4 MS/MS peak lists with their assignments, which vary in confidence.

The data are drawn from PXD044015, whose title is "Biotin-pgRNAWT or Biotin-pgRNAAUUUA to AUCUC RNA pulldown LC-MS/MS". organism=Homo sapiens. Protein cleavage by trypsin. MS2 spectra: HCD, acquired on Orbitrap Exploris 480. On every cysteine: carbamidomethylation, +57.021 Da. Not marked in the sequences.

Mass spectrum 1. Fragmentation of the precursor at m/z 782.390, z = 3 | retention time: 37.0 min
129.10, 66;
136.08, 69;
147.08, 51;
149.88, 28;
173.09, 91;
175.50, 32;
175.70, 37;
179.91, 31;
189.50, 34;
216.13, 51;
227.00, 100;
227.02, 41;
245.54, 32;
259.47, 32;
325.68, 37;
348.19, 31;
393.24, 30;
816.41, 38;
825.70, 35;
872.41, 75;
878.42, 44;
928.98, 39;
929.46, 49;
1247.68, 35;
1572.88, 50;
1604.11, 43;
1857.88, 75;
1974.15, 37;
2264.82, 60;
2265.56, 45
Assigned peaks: 929.46 (y16 2+), 173.09 (b2), 816.41 (b15 2+), 129.10 (y1-H2O), 216.13 (a3), 136.08 (imm Y)
What it could be:
* TAAENEFVALKKDVDAAYM(ox)NK isolated at M+1 | tentative, 60%

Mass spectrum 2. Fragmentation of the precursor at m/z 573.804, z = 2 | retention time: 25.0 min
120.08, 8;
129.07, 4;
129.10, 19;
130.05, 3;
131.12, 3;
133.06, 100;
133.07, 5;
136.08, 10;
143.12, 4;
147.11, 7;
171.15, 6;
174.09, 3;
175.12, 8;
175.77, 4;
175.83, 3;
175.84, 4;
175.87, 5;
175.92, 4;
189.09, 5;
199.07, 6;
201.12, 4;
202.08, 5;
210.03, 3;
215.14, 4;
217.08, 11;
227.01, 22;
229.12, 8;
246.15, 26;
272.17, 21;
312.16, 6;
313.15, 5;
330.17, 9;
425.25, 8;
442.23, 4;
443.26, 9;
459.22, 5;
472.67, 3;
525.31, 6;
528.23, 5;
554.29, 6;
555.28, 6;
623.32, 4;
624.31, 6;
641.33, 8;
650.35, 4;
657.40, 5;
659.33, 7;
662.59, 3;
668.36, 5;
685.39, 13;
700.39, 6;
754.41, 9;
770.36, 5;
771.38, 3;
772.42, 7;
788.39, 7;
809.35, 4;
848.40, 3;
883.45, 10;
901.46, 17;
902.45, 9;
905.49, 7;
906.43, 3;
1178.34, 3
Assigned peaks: 133.06 (y1), 246.15 (y2), 202.08 (b2), 443.26 (b4), 685.39 (b6), 772.42 (b7), 901.46 (b8), 229.12 (y2-NH3), 313.15 (b3-NH3), 425.25 (b4-H2O), 554.29 (b5-H2O), 555.28 (b5-NH3), 668.36 (b6-NH3), 754.41 (b7-H2O), 883.45 (b8-H2O), 442.23 (b8-H2O 2+), 174.09 (a2), 657.40 (a6), 189.09 (SE-CO internal), 199.07 (SE-H2O internal), 201.12 (IS internal), 217.08 (SE internal)
What it could be:
* NSKIEISELN | firm, 99%

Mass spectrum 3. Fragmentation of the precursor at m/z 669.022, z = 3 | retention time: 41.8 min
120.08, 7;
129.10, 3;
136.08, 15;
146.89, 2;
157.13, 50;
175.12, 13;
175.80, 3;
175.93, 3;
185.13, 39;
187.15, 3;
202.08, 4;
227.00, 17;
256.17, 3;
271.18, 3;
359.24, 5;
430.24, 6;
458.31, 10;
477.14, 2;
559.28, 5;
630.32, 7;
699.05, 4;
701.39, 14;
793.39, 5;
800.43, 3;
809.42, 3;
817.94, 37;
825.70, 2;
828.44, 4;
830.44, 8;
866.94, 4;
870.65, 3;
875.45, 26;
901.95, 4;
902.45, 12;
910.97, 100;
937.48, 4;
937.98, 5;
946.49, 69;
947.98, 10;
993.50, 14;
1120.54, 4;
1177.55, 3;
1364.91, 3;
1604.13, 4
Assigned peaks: 175.12 (y1), 359.24 (y3), 458.31 (y4), 701.39 (y6), 830.44 (y7), 993.50 (y8), 817.94 (y13 2+), 875.45 (y14 2+), 910.97 (y15 2+), 946.49 (y16 2+), 185.13 (b2), 256.17 (b3), 271.18 (y2-NH3), 809.42 (y13-NH3 2+), 866.94 (y14-NH3 2+), 902.45 (y15-NH3 2+), 937.48 (y16-H2O 2+), 937.98 (y16-NH3 2+), 157.13 (a2), 120.08 (imm F), 136.08 (imm Y)
What it could be:
* LAADD(-h2o)FRLKYENEVALR | fair, 80%

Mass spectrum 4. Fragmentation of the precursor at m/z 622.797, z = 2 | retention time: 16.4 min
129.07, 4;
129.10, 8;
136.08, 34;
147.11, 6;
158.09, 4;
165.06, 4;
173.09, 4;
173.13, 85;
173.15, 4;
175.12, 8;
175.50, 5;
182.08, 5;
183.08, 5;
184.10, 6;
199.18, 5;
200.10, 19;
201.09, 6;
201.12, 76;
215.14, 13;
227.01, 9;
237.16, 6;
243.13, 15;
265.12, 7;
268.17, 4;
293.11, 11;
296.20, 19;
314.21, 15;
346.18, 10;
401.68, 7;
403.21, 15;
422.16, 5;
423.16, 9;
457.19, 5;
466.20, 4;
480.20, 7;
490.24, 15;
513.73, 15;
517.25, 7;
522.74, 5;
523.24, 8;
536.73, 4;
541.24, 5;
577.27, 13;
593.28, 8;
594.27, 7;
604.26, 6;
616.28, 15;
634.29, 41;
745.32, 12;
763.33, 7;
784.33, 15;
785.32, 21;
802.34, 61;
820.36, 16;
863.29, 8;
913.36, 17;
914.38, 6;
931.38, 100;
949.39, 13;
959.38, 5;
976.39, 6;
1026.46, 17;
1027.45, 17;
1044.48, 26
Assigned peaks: no assignments
What it could be: unknown